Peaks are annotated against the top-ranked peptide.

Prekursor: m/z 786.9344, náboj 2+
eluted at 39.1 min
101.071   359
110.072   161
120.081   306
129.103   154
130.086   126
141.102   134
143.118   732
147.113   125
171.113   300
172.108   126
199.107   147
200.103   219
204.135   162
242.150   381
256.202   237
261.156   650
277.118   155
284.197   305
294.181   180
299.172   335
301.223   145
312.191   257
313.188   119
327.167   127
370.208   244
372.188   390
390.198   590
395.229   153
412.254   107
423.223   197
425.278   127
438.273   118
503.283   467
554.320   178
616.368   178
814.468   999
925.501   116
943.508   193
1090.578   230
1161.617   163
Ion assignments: 101.071 -> imm Q | 120.081 -> imm F | 129.103 -> y1-H2O | 130.086 -> y1-NH3 | 143.118 -> a2 | 147.113 -> y1 | 171.113 -> b2 | 172.108 -> int(QA-CO) | 199.107 -> int(PT) | 200.103 -> int(QA) | 204.135 -> y2 | 242.150 -> int(IQ) | 256.202 -> a3 | 277.118 -> int(FE) | 284.197 -> b3 | 294.181 -> int(PTL-H2O) | 299.172 -> int(GIQ) | 312.191 -> int(PTL) | 313.188 -> int(IQA) | 370.208 -> int(GIQA) | 372.188 -> y3-H2O | 390.198 -> y3 | 395.229 -> b4-NH3 | 412.254 -> b4 | 425.278 -> int(PTLI) | 503.283 -> y4 | 616.368 -> y5 | 814.468 -> y7 | 925.501 -> y8-H2O | 943.508 -> y8 | 1090.578 -> y9 | 1161.617 -> y10
Proposed peptide: LGIQAFEPTLIE(cam)GK, probability 70%; alternatively other, probability 30%
Precursor neutral mass: 1571.854 Da

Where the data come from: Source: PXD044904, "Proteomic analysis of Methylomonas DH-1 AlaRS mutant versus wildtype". Source species: Methylomonas sp. Experimental condition: strain: DH-1; material: cells; medium: nitrate mineral salts medium with 20% methane. Digestion: trypsin. Recorded with HCD fragmentation (instrument: Q Exactive Plus).